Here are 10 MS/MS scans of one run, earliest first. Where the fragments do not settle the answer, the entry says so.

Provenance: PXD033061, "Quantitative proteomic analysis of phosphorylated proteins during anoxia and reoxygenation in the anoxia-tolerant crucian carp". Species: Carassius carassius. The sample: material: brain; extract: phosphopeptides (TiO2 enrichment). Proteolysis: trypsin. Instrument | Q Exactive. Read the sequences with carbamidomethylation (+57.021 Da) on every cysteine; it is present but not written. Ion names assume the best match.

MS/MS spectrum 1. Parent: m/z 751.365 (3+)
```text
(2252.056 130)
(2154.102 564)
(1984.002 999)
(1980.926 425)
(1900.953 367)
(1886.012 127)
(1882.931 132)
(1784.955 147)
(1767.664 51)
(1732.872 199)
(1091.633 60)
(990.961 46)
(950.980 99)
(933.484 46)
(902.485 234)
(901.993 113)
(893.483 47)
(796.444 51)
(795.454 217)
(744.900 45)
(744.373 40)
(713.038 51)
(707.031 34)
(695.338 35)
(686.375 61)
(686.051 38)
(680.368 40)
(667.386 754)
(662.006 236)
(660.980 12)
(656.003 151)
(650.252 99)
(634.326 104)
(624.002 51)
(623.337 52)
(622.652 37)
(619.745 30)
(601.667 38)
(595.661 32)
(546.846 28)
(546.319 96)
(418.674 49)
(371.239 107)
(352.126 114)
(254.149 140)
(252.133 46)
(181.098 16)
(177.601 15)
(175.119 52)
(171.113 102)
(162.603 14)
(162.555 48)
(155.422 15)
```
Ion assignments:
  171.113 b2
  175.119 y1
  254.149 b3-H3PO4
  352.126 b3
  371.239 y3
  546.319 y10++
  634.326 y18+++
  667.386 y6
  744.373 b15-H3PO4++
  795.454 y7
  901.993 y18-H3PO4++
  950.980 y18++
  1091.633 y10
  1732.872 y16
  1882.931 y18-H2O
  1900.953 y18
  1984.002 y19-H3PO4
Likeliest peptide: AVT[+79.9663]PASSAKTS[+79.9663]PAKQPAQPVR [tentative]; AVT[+79.9663]PASSAKT[+79.9663]SPAKQPAQPVR [doubtful]; AVT[+79.9663]PASS[+79.9663]AKTSPAKQPAQPVR [doubtful]; AVT[+79.9663]PAS[+79.9663]SAKTSPAKQPAQPVR [doubtful]
The fragments leave the site open.

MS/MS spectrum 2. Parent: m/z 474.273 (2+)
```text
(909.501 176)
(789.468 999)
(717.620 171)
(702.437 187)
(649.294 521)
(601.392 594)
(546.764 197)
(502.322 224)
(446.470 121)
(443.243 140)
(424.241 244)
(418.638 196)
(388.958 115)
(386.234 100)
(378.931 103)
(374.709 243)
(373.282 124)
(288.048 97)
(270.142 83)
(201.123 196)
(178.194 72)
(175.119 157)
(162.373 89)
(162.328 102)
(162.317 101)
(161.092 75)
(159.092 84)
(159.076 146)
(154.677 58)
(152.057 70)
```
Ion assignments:
  159.076 b2
  201.123 internal-TV
  373.282 y3
  386.234 y7-H2O++
  502.322 y4
  601.392 y5
  702.437 y6
  789.468 y7
Likeliest peptide: GTSTVELIK [confident]
Formula: C41H74N10O15 | Explained intensity: 44%

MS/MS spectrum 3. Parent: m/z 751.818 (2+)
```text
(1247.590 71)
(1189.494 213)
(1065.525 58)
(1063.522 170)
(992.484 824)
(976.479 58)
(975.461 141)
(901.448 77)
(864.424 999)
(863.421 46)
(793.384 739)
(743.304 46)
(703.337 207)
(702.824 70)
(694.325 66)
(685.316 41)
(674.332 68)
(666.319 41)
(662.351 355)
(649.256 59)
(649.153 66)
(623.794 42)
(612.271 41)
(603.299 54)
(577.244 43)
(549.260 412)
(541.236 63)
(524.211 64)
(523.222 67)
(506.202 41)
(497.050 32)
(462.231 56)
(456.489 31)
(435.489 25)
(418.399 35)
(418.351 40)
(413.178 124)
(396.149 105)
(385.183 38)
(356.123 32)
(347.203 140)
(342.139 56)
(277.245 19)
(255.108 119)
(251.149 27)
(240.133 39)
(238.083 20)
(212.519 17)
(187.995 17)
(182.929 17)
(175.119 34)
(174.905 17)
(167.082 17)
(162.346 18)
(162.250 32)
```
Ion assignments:
  175.119 y1
  342.139 b4-H3PO4
  347.203 y3
  385.183 internal-NAQA
  413.178 b5-H3PO4
  462.231 y4
  541.236 b6-H3PO4
  549.260 y5
  612.271 b7-H3PO4
  623.794 y12-H3PO4++
  662.351 y6
  702.824 prec-H3PO4++
  743.304 prec-NH3++
  793.384 y7
  864.424 y8
  975.461 y9-NH3
  992.484 y9
  1063.522 y10
Likeliest peptide: TGS[+79.9663]NAQAMLSDTAR [fairly confident]; T[+79.9663]GSNAQAMLSDTAR [doubtful]
The fragments leave the site open.
Formula: C55H96N19O26PS | Explained intensity: 69%

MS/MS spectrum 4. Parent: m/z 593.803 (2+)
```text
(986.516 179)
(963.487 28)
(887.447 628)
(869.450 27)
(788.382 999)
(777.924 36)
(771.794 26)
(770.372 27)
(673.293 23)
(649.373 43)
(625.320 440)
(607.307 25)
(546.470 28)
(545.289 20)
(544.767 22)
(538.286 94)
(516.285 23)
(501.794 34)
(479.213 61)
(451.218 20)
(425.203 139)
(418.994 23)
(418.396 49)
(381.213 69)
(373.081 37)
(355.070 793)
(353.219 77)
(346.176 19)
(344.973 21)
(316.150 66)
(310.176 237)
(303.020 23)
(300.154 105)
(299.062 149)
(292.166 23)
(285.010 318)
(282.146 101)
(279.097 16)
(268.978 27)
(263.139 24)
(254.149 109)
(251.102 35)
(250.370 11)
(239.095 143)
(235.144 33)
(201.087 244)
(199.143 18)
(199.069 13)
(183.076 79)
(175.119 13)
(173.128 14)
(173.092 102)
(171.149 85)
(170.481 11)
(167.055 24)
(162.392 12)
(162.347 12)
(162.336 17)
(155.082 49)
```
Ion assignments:
  171.149 internal-VV-CO
  173.092 a2
  183.076 b2-H2O
  199.143 internal-VV
  201.087 b2
  235.144 internal-VY-CO
  251.102 internal-YS
  263.139 internal-VY
  279.097 internal-DY
  282.146 b3-H2O
  292.166 y2-H2O
  300.154 b3
  310.176 y2
  316.150 internal-SID
  381.213 b4-H2O
  425.203 y3
  479.213 internal-YSID
  538.286 y4
  607.307 y5-H2O
  625.320 y5
  770.372 y6-H2O
  788.382 y6
  887.447 y7
  986.516 y8
Likeliest peptide: EAVVYSIDYK [confident]
Formula: C55H83N11O18 | Explained intensity: 63%

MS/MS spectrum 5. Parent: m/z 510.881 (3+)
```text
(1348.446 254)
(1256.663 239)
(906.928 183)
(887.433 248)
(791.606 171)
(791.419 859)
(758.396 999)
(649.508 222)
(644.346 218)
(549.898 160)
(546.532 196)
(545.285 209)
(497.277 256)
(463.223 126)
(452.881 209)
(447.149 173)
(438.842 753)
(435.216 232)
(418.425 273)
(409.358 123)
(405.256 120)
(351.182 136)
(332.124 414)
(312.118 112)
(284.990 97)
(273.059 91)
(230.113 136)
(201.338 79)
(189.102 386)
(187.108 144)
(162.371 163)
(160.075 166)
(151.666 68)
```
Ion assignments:
  332.124 b3-H3PO4
  435.216 y9-H2O++
  447.149 b4-H3PO4
  497.277 y5
  644.346 y6
  758.396 y8
  887.433 y9
Likeliest peptide: S[+79.9663]FDDVEGGFGHGVK [fairly confident]
Formula: C64H92N17O25P | Explained intensity: 31%

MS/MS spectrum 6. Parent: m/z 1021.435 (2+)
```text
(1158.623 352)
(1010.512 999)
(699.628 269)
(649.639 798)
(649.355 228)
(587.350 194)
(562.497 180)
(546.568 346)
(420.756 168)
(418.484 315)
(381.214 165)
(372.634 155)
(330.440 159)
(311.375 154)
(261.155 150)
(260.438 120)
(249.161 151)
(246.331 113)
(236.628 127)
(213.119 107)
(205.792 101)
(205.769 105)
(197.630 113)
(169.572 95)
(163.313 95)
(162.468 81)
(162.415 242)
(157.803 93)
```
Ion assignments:
  249.161 a2
  261.155 y3
  649.355 y7
  1010.512 y10
Likeliest peptide: YLQEDTS[+79.9663]DPTYTSSLGGK [doubtful]; YLQEDT[+79.9663]SDPTYTSSLGGK [doubtful]
The fragments leave the site open.

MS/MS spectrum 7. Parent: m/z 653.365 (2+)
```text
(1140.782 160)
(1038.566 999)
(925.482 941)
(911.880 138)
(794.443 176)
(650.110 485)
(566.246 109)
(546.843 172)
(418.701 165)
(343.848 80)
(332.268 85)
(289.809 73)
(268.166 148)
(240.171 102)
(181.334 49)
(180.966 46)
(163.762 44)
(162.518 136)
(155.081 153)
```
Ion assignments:
  155.081 b2
  240.171 a3
  268.166 b3
  794.443 y6
  925.482 y7
  1038.566 y8
Likeliest peptide: GPILMELLTYR [fairly confident]
Formula: C60H100N14O16S | Explained intensity: 59%

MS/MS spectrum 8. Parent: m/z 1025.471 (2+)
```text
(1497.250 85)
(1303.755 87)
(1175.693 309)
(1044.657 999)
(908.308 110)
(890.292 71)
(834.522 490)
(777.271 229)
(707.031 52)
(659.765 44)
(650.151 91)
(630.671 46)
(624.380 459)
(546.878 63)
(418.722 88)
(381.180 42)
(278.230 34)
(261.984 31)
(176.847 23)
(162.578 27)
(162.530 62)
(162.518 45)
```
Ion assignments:
  624.380 y6
  777.271 b8-H3PO4
  834.522 y8
  908.308 b9-H3PO4
  1044.657 y10
  1175.693 y11
  1303.755 y13
Likeliest peptide: DGYES[+79.9663]DGAMPLPLPGPVVR [fairly confident]
Formula: C87H137N22O31PS | Explained intensity: 77%

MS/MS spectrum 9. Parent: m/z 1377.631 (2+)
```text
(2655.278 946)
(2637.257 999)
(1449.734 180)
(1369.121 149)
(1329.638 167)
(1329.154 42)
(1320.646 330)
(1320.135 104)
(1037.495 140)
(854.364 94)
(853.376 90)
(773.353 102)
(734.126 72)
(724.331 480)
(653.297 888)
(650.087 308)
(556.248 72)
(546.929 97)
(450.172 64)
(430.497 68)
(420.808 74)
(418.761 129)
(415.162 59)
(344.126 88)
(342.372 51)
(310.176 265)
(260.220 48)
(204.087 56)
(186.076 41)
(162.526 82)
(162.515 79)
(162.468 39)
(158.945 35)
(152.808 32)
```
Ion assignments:
  310.176 y2
  344.126 internal-PMD
  415.162 internal-APMD
  556.248 y4
  653.297 y5
  724.331 y6
  853.376 y7
  1037.495 y9
  1369.121 prec-NH3++
  1449.734 y13
Likeliest peptide: ELS[+79.9663]NEHVTESVADLLALEAPMDYK [tentative]; ELSNEHVTES[+79.9663]VADLLALEAPMDYK [doubtful]; ELSNEHVT[+79.9663]ESVADLLALEAPMDYK [doubtful]
The fragments leave the site open.

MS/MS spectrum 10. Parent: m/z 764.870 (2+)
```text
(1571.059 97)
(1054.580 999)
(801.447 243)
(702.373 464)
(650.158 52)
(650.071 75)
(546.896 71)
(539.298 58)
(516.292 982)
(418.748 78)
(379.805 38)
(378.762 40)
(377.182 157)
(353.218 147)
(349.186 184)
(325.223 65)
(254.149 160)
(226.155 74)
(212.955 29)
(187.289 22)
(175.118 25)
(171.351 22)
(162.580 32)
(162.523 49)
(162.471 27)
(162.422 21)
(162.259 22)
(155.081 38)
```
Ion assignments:
  155.081 internal-PG
  175.118 y1
  254.149 internal-VPG
  353.218 internal-VPGV
  377.182 b4-H3PO4
  516.292 y4
  539.298 internal-PGVVW
  702.373 y5
  801.447 y6
  1054.580 y9
Likeliest peptide: [-17.0265]-QPS[+79.9663]VPGVVWPPFR [fairly confident]
Formula: C71H102N17O19P | Explained intensity: 77%